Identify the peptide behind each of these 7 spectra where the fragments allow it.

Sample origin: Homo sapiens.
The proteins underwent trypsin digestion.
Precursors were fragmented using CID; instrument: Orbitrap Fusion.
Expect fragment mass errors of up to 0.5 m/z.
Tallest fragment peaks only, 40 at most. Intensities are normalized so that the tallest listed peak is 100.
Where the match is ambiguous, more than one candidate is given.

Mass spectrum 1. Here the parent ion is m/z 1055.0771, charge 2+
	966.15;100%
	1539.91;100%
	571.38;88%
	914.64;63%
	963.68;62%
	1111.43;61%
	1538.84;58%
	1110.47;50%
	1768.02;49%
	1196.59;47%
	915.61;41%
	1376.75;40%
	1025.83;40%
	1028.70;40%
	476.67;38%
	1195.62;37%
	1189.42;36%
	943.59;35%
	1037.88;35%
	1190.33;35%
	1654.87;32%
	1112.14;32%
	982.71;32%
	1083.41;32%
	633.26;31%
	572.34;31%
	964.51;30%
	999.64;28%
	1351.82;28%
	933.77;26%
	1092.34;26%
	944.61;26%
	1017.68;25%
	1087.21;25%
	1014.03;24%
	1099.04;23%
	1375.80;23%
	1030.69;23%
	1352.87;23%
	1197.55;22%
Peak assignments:
- 914.64: y8
- 1375.80: y12
- 1538.84: y13 +Y
- 571.38: b3 +[TMT6plex]-IID
- 1195.62: b8
- 572.34: b3+i
- 915.61: y8+i
Candidate: [TMT6plex]-IIDYSQMDELALLSLR, probability 60%

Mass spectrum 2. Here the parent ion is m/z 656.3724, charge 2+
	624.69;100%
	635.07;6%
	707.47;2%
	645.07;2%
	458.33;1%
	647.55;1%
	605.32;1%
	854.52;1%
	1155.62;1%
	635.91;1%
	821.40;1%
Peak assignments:
- 707.47: y4
- 458.33: b2 +[TMT6plex]-VE
- 605.32: b3 +M[Oxidation]
Candidate: [TMT6plex]-VEM[Oxidation]PSFK[TMT6plex], probability 90%
Mods: a TMT 6/10/11-plex tag on the N-terminus, oxidation on M3 and a TMT 6/10/11-plex tag on K7
Precursor error: -0.6 ppm
Share of listed intensity explained: 4%
Protein: Protein AHNAK2 (AHNAK2, Q8IVF2)

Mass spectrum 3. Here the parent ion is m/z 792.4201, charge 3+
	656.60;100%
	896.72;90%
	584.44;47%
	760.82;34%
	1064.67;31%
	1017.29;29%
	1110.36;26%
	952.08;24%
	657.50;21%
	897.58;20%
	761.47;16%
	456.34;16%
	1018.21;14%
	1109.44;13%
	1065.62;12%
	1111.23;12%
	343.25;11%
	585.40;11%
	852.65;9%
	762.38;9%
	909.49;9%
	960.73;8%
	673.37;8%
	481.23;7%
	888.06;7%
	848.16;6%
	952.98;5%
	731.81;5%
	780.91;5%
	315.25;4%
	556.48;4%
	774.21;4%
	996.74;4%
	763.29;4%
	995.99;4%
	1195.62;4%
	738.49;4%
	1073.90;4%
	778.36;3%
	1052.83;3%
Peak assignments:
- 673.37: y6
- 656.60: y13^2
- 848.16: y18^2
- 896.72: y19^2 +P
- 960.73: y20^2 +Q
- 1017.29: y21^2 +L
- 343.25: b1 +[TMT6plex]-L
- 456.34: b2 +L
- 584.44: b3 +Q
- 738.49: b5 +PG
- 852.65: b7 +GG
- 1064.67: b9 +PD
- 774.21: b15^2
- 1052.83: b20^2
- 909.49: y8-17
- 1195.62: y12-17
- 315.25: a1
- 556.48: a3
- 585.40: b3+i
- 1065.62: b9+i
Candidate: [TMT6plex]-LLQPGGGPDVGTGAPRPGC[Carbamidomethyl]SPR, probability 90%
Mods: a TMT 6/10/11-plex tag on the N-terminus and carbamidomethylation on C19
Precursor error: +0.3 ppm
Share of listed intensity explained: 64%
Protein: Torsin-4A (TOR4A, Q9NXH8)
Protein positions: 44-65

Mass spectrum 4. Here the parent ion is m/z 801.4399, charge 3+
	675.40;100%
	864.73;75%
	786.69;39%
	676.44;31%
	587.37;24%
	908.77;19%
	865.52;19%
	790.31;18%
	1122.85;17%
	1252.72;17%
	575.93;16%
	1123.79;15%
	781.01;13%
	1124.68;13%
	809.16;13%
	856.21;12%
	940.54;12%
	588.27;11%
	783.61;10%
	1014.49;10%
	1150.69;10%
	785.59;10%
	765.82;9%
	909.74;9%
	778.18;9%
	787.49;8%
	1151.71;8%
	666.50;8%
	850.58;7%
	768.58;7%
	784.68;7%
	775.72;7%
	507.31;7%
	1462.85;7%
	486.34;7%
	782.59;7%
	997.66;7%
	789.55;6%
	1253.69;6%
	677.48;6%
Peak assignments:
- 507.31: y2 +MK[TMT6plex]
- 675.40: y4 +PA
- 940.54: y6 +HQ
- 1150.69: y8 +PL
- 575.93: y8^2
- 908.77: y14^2
- 486.34: b2 +[TMT6plex]-QQ
- 587.37: b3 +T
- 1252.72: b9
- 1462.85: b11 +PL
- 864.73: b13^2 +HQ
- 850.58: b6-18
- 666.50: b10-18^2 or b4-18
- 588.27: b3+i
- 676.44: y4+i
- 1151.71: y8+i
- 1253.69: b9+i
Candidate: [TMT6plex]-QQTPPSQQQPLHQPAMK[TMT6plex], probability 99%
Mods: a TMT 6/10/11-plex tag on the N-terminus and a TMT 6/10/11-plex tag on K17
Precursor error: +1.5 ppm
Share of listed intensity explained: 57%
Protein: Trinucleotide repeat-containing gene 6A protein (TNRC6A, Q8NDV7)
Protein positions: 1468-1484

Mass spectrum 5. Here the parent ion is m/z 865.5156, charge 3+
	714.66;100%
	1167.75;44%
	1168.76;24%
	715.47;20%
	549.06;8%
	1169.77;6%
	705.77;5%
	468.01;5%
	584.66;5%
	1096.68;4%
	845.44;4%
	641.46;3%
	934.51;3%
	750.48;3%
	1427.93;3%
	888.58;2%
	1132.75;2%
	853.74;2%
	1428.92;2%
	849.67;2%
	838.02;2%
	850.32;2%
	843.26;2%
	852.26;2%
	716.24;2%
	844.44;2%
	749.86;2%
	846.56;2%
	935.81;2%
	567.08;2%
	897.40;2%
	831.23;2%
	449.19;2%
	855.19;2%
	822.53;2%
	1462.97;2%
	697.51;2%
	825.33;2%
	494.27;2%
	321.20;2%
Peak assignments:
- 641.46: y4
- 934.51: y7 +PPV
- 468.01: y7^2
- 1427.93: y12
- 714.66: y12^2
- 849.67: y15^2 +QAA
- 697.51: b5
- 1096.68: b9
- 549.06: b9^2
- 1167.75: b10 +A
- 1462.97: b13 +PPT
- 1168.76: b10+i
- 1428.92: y12+i
Candidate: [TMT6plex]-TVAPVVTQAAPPTPTPPVPPAK[TMT6plex], probability 90%
Mods: a TMT 6/10/11-plex tag on the N-terminus and a TMT 6/10/11-plex tag on K22
Precursor error: +0.0 ppm
Share of listed intensity explained: 71%
Protein: Ras-associated and pleckstrin homology domains-containing protein 1 (RAPH1, Q70E73)
Protein positions: 793-814

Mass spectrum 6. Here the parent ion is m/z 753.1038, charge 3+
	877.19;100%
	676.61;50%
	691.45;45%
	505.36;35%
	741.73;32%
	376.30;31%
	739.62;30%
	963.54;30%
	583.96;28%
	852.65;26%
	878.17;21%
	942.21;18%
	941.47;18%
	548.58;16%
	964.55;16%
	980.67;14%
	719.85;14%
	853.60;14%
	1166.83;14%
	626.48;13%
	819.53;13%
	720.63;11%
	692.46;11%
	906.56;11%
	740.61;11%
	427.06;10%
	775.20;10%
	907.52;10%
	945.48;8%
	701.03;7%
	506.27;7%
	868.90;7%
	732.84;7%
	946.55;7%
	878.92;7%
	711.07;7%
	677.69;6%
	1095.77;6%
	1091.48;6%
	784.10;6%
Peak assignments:
- 376.30: y1 +K[TMT6plex]
- 505.36: y2 +E
- 691.45: y3 +W
- 819.53: y4 +Q
- 906.56: y5 +S
- 963.54: y6 +G
- 1091.48: y7 +Q
- 626.48: b4
- 739.62: b5 +I
- 852.65: b6 +I
- 427.06: b6^2
- 980.67: b7 +Q
- 1095.77: b8 +D
- 548.58: b8^2
- 1166.83: b9 +A
- 583.96: b9^2
- 676.61: b11^2 +QG
- 719.85: b12^2 +S
- 784.10: b13^2 +Q
- 877.19: b14^2 +W
- 941.47: b15^2 +E
- 945.48: y6-18
- 711.07: b12-18^2
- 775.20: b13-18^2
- 506.27: y2+i
- 692.46: y3+i
- 740.61: b5+i
- 853.60: b6+i
- 964.55: y6+i
Candidate: [TMT6plex]-LVAIIIQDAQGSQWEK[TMT6plex], probability 99%
Mods: a TMT 6/10/11-plex tag on the N-terminus and a TMT 6/10/11-plex tag on K16
Precursor error: +0.5 ppm
Share of listed intensity explained: 82%
Protein: Interleukin-4 receptor subunit alpha (IL4R, P24394)
Protein positions: 274-289

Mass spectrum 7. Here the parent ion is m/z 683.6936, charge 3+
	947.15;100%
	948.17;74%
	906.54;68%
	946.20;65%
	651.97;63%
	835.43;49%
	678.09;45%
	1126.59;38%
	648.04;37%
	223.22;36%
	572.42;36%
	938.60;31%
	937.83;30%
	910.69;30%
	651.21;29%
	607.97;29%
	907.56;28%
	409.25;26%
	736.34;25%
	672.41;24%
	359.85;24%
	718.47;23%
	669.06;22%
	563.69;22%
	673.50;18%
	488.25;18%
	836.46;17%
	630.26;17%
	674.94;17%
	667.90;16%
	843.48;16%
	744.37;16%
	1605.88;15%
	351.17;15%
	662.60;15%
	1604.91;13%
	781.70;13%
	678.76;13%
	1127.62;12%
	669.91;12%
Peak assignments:
- 223.22: y3^2 +NRR
- 572.42: y10^2
- 607.97: y11^2 +A
- 781.70: y14^2 +FTV
- 488.25: b3 +[TMT6plex]-GSN
- 736.34: b5 +FT
- 835.43: b6 +V
- 906.54: b7 +A
- 1604.91: b14
- 937.83: b16^2 +NR
- 630.26: y5-17
- 744.37: y6-17
- 843.48: y7-17
- 718.47: b5-18
- 563.69: y10-18^2 or y10-17^2
- 678.09: precursor-18^3
- 836.46: b6+i
- 907.56: b7+i
- 1605.88: b14+i
Candidate: [TMT6plex]-GSNFTVAPSVVNSDNRR, probability 90%
Mods: a TMT 6/10/11-plex tag on the N-terminus
Precursor error: -0.6 ppm
Share of listed intensity explained: 43%
Protein: Rho GTPase-activating protein 21 (ARHGAP21, Q5T5U3)
Protein positions: 555-571